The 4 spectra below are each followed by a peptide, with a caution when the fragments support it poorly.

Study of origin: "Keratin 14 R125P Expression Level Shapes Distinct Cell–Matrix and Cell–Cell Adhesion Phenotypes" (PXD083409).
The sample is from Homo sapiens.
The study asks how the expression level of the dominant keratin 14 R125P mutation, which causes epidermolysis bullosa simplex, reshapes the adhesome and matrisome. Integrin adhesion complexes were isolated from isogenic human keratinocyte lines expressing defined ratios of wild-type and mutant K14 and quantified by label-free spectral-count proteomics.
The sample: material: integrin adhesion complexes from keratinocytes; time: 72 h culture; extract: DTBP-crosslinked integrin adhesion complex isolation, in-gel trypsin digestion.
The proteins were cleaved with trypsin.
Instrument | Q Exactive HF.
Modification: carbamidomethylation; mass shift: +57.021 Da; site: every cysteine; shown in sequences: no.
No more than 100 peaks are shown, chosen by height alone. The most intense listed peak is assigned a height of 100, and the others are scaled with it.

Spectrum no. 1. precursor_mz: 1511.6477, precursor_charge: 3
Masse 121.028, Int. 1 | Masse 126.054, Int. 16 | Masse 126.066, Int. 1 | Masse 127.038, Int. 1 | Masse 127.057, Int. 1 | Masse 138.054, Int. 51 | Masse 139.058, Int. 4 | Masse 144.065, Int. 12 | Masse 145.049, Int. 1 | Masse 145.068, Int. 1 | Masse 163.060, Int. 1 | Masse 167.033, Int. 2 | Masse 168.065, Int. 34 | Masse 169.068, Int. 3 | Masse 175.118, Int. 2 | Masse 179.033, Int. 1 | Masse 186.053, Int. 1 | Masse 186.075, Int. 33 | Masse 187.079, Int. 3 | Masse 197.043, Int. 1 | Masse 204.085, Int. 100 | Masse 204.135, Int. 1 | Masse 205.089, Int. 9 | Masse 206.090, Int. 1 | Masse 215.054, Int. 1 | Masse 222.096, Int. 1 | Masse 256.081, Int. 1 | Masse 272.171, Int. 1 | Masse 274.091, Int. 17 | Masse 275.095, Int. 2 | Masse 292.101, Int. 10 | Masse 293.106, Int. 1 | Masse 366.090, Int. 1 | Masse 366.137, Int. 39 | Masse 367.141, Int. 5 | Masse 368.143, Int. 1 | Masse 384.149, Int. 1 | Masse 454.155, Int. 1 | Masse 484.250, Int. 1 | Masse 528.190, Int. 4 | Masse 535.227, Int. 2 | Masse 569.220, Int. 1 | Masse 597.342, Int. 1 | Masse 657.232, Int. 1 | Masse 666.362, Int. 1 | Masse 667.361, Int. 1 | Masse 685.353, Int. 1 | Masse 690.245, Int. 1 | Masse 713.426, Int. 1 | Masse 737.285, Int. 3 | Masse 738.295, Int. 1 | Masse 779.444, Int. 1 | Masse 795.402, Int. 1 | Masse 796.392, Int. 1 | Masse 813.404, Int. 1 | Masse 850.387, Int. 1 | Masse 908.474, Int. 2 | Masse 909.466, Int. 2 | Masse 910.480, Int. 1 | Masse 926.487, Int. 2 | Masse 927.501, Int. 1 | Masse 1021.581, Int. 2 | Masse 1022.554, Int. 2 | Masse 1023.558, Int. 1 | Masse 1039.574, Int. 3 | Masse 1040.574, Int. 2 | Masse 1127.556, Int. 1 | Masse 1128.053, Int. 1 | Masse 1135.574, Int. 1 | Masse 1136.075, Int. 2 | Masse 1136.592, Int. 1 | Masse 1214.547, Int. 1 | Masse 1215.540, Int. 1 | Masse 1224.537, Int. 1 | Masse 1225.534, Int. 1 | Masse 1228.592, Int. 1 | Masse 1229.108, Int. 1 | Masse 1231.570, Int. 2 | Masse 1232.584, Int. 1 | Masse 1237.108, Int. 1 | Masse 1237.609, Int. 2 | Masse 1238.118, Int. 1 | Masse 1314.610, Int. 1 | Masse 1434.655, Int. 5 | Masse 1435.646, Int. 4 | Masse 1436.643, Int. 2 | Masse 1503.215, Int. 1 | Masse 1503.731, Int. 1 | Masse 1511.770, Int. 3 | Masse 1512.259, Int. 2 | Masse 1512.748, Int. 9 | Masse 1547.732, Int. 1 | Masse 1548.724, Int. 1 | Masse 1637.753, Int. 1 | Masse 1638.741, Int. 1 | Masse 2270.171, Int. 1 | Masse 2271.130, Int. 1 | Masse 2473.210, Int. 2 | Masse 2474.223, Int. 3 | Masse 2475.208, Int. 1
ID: unassigned
Observed mass: 4531.921 Da

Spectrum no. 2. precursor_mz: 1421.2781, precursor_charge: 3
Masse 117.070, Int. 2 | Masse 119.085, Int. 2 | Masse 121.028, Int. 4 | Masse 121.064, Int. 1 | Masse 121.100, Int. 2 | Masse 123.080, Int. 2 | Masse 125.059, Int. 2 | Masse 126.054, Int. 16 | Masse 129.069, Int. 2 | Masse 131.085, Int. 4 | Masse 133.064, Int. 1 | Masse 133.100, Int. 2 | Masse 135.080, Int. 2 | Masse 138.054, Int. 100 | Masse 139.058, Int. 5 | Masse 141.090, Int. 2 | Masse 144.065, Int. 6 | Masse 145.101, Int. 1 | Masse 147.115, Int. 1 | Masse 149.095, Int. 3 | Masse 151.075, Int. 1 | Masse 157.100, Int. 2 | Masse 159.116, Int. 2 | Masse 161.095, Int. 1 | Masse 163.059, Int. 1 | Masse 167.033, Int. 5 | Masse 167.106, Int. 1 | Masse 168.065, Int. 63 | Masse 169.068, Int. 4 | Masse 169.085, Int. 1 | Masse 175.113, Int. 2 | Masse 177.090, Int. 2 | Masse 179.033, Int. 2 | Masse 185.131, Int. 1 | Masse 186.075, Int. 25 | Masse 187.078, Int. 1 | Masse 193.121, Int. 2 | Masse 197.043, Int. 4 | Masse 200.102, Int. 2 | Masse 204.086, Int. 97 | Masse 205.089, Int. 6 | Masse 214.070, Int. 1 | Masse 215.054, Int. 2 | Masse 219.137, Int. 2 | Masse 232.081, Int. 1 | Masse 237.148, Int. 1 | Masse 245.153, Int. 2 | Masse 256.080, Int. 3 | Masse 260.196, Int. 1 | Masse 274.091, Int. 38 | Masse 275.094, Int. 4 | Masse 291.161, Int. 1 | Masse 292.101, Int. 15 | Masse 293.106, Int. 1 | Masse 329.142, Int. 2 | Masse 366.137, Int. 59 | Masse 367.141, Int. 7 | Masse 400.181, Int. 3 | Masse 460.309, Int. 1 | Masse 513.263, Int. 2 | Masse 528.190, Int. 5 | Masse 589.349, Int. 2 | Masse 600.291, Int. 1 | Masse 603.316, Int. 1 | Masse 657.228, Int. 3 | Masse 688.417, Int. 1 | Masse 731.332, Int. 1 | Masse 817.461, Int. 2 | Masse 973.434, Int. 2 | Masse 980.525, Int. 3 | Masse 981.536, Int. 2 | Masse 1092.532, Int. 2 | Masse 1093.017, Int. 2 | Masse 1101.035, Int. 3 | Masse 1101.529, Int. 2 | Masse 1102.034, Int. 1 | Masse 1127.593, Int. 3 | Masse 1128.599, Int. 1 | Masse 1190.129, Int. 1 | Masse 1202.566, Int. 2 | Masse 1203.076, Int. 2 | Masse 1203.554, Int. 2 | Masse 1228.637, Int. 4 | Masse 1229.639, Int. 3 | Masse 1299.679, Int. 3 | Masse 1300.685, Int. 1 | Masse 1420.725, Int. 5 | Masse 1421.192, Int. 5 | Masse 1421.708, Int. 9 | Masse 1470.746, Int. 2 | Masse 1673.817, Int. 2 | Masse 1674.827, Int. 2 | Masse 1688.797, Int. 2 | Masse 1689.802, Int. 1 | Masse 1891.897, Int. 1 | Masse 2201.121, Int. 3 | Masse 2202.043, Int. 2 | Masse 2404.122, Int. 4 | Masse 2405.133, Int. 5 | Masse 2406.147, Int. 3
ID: AQEALSMGN(HexNAc4Hex5Fuc1NeuAc1)ATFYEVESILK with an M+1 precursor, strong, 90%
Formula: C176H282N28O90S
Cleavages seen: 16 of 19
Organism: Homo sapiens
Observed mass: 4260.812 Da (M+1 peak)
Labelled peaks:
m/z 138.054: HexNAc fragment oxonium
m/z 139.058: HexNAc fragment oxonium isotope
m/z 144.065: HexNAc fragment oxonium
m/z 147.115: y1+
m/z 168.065: HexNAc-2H2O oxonium
m/z 169.068: HexNAc-2H2O oxonium isotope
m/z 186.075: HexNAc-H2O oxonium
m/z 187.078: HexNAc-H2O oxonium isotope
m/z 200.102: b2+
m/z 204.086: HexNAc oxonium
m/z 205.089: HexNAc oxonium isotope
m/z 260.196: y2+
m/z 274.091: NeuAc-H2O oxonium
m/z 275.094: NeuAc-H2O oxonium isotope
m/z 292.101: NeuAc oxonium
m/z 293.106: NeuAc oxonium isotope
m/z 329.142: b3+
m/z 366.137: HexHexNAc oxonium
m/z 367.141: HexHexNAc oxonium isotope
m/z 400.181: b4+
m/z 460.309: y4+
m/z 513.263: b5+
m/z 528.190: Hex2HexNAc oxonium
m/z 589.349: y5+
m/z 600.291: b6+
m/z 657.228: HexHexNAcNeuAc oxonium
m/z 688.417: y6+
m/z 731.332: b7+
m/z 817.461: y7+
m/z 973.434: b10+
m/z 980.525: y8+
m/z 981.536: y8+ isotope
m/z 1101.035: Y0++
m/z 1101.529: Y0++ isotope
m/z 1102.034: Y0++ 2nd isotope
m/z 1127.593: y9+
m/z 1128.599: y9+ isotope
m/z 1202.566: Y1++
m/z 1203.076: Y1++ isotope
m/z 1203.554: b12-H2O+
m/z 1228.637: y10+
m/z 1229.639: y10+ isotope
m/z 1299.679: y11+
m/z 1300.685: y11+ isotope
m/z 1470.746: y13+
m/z 1688.797: y15+
m/z 1689.802: y15+ isotope
m/z 2404.122: Y1+
m/z 2405.133: Y1+ isotope
m/z 2406.147: Y1+ 2nd isotope

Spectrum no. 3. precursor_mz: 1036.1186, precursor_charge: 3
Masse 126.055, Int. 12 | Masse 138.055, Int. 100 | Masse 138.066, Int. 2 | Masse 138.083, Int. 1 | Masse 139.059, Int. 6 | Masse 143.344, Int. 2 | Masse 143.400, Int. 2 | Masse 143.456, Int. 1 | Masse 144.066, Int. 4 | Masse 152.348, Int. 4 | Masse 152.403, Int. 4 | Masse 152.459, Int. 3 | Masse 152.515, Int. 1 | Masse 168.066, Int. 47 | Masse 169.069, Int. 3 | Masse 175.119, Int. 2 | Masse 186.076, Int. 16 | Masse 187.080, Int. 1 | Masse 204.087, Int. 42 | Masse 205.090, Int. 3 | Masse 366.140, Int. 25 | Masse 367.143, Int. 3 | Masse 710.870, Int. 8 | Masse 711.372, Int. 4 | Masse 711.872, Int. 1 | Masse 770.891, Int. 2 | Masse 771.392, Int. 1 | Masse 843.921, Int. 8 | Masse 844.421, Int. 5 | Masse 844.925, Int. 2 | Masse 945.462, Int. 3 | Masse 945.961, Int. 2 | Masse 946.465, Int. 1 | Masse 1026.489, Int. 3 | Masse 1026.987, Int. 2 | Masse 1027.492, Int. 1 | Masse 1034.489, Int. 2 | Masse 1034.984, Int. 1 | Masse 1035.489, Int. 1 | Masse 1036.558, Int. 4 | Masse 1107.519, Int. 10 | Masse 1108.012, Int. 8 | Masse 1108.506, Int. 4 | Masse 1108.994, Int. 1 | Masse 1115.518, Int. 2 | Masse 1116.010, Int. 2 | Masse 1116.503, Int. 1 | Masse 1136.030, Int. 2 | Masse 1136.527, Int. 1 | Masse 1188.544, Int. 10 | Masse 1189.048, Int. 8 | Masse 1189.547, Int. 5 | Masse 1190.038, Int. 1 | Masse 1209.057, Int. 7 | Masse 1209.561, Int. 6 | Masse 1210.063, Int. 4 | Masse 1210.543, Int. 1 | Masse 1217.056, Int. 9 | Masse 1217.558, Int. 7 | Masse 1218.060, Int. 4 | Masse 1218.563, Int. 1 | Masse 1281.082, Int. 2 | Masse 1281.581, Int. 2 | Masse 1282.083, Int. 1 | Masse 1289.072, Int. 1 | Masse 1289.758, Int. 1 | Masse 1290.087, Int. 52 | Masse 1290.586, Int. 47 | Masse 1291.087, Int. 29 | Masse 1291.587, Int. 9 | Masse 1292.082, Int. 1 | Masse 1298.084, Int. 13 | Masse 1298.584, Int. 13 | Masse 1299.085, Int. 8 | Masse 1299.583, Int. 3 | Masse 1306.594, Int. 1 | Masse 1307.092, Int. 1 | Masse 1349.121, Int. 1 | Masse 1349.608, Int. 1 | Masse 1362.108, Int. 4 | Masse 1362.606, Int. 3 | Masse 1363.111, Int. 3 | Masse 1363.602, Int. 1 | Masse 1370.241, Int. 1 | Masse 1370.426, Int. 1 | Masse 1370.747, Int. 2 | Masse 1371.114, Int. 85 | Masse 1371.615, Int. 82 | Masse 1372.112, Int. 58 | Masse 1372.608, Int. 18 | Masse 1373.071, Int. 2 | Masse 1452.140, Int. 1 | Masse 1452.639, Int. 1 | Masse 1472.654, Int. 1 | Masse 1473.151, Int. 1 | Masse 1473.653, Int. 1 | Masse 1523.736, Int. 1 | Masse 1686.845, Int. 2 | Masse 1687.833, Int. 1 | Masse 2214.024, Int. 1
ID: ERFN(HexNAc4Hex5Fuc1)ISTPAFR, strong, 90%
Formula: C128H204N22O66
Cleavages seen: 2 of 10
Organism: Homo sapiens
Observed mass: 3105.334 Da
Labelled peaks:
m/z 138.055: HexNAc fragment oxonium
m/z 139.059: HexNAc fragment oxonium isotope
m/z 144.066: HexNAc fragment oxonium
m/z 168.066: HexNAc-2H2O oxonium
m/z 169.069: HexNAc-2H2O oxonium isotope
m/z 175.119: y1+
m/z 186.076: HexNAc-H2O oxonium
m/z 187.080: HexNAc-H2O oxonium isotope
m/z 204.087: HexNAc oxonium
m/z 205.090: HexNAc oxonium isotope
m/z 366.140: HexHexNAc oxonium
m/z 367.143: HexHexNAc oxonium isotope
m/z 770.891: Y1++
m/z 771.392: Y1++ isotope
m/z 843.921: Y1+Fuc++
m/z 844.421: Y1+Fuc++ isotope
m/z 844.925: Y1+Fuc++ 2nd isotope
m/z 945.462: b8+
m/z 946.465: b8+ isotope
m/z 1034.489: Y4++
m/z 1034.984: Y4++ isotope
m/z 1035.489: Y4++ 2nd isotope
m/z 1115.518: Y5++
m/z 1116.010: Y5++ isotope
m/z 1116.503: Y5++ 2nd isotope
m/z 1686.845: Y1+Fuc+

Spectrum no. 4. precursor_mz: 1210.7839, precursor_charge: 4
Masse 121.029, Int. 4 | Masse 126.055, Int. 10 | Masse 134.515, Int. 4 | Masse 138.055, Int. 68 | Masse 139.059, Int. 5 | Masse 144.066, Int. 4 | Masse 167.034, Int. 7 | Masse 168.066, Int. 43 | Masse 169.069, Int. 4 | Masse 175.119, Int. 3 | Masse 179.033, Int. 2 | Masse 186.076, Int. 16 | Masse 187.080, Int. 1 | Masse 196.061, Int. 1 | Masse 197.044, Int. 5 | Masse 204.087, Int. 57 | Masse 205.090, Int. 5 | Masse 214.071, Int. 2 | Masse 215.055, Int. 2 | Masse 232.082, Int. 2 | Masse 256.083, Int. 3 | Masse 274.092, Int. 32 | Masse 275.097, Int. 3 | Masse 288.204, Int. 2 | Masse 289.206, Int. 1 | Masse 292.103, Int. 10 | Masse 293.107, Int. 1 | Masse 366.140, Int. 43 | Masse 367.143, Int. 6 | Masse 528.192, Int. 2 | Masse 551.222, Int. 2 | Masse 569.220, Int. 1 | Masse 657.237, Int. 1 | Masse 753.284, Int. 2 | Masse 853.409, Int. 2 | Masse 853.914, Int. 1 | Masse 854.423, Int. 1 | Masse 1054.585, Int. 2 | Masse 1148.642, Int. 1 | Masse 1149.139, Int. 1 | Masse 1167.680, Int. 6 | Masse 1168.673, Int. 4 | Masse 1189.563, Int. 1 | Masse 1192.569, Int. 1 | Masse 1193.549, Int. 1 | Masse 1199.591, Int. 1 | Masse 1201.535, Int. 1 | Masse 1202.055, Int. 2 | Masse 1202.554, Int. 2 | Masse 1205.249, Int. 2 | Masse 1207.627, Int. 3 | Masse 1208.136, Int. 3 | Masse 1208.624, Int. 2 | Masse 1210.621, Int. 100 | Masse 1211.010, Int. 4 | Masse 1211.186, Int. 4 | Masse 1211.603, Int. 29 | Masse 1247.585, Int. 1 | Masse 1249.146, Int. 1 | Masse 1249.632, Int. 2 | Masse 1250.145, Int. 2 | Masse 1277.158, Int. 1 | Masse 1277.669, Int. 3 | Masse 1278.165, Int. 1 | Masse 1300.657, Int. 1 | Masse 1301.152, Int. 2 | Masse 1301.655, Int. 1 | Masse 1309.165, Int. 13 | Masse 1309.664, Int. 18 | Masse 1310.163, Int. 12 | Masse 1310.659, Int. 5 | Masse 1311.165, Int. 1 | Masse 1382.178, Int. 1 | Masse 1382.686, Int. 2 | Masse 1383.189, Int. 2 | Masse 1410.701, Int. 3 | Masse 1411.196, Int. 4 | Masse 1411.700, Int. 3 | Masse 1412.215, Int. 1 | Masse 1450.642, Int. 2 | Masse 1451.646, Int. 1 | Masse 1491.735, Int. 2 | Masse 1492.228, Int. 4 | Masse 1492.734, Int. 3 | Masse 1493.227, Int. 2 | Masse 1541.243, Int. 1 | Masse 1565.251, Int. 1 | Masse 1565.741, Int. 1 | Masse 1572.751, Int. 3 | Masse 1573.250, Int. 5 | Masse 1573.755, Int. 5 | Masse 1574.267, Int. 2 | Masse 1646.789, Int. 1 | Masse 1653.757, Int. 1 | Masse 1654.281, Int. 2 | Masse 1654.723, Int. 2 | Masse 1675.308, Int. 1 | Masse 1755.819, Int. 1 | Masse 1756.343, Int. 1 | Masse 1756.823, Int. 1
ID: KIESINQQLLPLGN(HexNAc5Hex6Fuc1NeuAc1)ISDNM(ox)DR with an M+1 precursor, strong, 90%
Formula: C194H324N36O103S
Cleavages seen: 5 of 20
Organism: Homo sapiens
Observed mass: 4839.106 Da (M+1 peak)
Labelled peaks:
m/z 138.055: HexNAc fragment oxonium
m/z 139.059: HexNAc fragment oxonium isotope
m/z 144.066: HexNAc fragment oxonium
m/z 168.066: HexNAc-2H2O oxonium
m/z 169.069: HexNAc-2H2O oxonium isotope
m/z 175.119: y1+
m/z 186.076: HexNAc-H2O oxonium
m/z 187.080: HexNAc-H2O oxonium isotope
m/z 204.087: HexNAc oxonium
m/z 205.090: HexNAc oxonium isotope
m/z 274.092: NeuAc-H2O oxonium
m/z 275.097: NeuAc-H2O oxonium isotope
m/z 292.103: NeuAc oxonium
m/z 293.107: NeuAc oxonium isotope
m/z 366.140: HexHexNAc oxonium
m/z 367.143: HexHexNAc oxonium isotope
m/z 528.192: Hex2HexNAc oxonium
m/z 551.222: y4+
m/z 657.237: HexHexNAcNeuAc oxonium
m/z 753.284: y6+
m/z 1054.585: b9+
m/z 1167.680: b10+
m/z 1207.627: Y0++
m/z 1208.136: Y0++ isotope
m/z 1247.585: y11+
m/z 1309.165: Y1++
m/z 1309.664: Y1++ isotope
m/z 1310.163: Y1++ 2nd isotope
m/z 1310.659: Y1++ 3rd isotope
m/z 1382.178: Y1+Fuc++
m/z 1382.686: Y1+Fuc++ isotope
m/z 1383.189: Y1+Fuc++ 2nd isotope
m/z 1410.701: Y2++
m/z 1411.196: Y2++ isotope
m/z 1411.700: Y2++ 2nd isotope
m/z 1491.735: Y3++
m/z 1492.228: Y3++ isotope
m/z 1492.734: Y3++ 2nd isotope
m/z 1493.227: Y3++ 3rd isotope
m/z 1572.751: Y4++
m/z 1573.250: Y4++ isotope
m/z 1573.755: Y4++ 2nd isotope
m/z 1574.267: Y4++ 3rd isotope
m/z 1653.757: Y5++